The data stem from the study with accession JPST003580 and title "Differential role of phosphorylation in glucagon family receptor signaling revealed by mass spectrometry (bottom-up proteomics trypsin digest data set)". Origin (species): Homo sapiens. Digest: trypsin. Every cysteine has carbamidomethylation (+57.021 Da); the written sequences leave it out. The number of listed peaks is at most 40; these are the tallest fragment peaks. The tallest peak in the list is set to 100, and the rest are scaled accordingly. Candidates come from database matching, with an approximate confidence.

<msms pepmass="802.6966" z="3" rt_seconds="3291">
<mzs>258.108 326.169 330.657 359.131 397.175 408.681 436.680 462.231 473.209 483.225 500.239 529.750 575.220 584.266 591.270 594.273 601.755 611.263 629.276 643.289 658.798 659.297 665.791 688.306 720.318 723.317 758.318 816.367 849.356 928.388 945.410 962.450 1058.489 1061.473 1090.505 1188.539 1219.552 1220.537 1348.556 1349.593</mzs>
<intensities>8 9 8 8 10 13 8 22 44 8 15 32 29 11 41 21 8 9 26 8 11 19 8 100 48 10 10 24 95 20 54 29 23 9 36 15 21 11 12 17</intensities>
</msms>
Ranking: no peptide assigned